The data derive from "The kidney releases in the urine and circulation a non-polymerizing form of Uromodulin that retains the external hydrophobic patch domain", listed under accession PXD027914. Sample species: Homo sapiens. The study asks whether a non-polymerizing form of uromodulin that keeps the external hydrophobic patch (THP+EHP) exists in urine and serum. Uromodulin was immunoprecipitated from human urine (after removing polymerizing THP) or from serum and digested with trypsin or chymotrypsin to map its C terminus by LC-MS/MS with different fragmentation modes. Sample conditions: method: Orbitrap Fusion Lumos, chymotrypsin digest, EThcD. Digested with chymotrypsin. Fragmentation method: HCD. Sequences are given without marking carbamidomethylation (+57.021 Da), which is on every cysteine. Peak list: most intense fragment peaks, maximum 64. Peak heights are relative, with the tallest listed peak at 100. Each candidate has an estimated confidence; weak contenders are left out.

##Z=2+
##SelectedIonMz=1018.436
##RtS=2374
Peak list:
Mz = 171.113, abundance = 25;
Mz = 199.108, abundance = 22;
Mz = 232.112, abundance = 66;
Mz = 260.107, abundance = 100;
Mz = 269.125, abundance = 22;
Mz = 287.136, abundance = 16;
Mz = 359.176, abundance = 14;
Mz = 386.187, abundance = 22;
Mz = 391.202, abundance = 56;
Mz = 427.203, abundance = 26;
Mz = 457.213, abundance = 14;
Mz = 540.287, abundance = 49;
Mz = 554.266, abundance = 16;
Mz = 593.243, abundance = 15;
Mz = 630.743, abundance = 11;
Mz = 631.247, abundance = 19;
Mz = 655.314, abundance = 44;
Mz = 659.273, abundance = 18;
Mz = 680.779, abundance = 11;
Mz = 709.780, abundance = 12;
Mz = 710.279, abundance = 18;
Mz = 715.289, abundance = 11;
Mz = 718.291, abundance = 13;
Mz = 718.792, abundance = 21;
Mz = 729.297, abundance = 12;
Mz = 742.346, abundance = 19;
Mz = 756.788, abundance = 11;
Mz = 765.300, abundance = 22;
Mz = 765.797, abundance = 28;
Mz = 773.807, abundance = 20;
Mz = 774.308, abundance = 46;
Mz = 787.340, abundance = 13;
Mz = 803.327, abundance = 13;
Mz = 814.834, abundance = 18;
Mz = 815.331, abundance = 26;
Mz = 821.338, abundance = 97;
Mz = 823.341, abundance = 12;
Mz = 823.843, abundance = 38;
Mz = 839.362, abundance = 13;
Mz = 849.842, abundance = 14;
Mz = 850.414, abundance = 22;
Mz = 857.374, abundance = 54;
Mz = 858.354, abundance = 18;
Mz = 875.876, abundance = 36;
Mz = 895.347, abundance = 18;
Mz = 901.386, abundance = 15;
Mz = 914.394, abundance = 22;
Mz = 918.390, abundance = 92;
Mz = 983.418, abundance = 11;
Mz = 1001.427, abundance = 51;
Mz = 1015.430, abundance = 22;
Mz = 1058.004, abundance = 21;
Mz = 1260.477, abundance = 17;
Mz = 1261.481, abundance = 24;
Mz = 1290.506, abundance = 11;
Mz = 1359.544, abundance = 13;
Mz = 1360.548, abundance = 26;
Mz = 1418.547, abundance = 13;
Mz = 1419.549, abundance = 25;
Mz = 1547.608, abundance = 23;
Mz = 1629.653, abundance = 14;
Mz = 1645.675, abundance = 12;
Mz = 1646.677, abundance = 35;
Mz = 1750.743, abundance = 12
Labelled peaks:
391.202  y3
765.797  b14-17^2 13C
815.331  b15-17^2 13C
269.125  b3-18
765.300  b14-17^2
1015.430  b9
773.807  b14^2
814.834  b15-17^2
710.279  b13^2 13C
287.136  b3
901.386  b8
1418.547  b13
787.340  b7
709.780  b13^2
1645.675  b15
823.341  b15^2
Possible peptides:
#1 ATNPCKDNNGGCEQVCVL: 90%
Modified residues: only the fixed ones | Share of listed intensity explained: 20% | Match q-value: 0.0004 | Protein match: Low-density lipoprotein receptor-related protein 2 (LRP2, P98164) | Residues: 659-676 | Species: Homo sapiens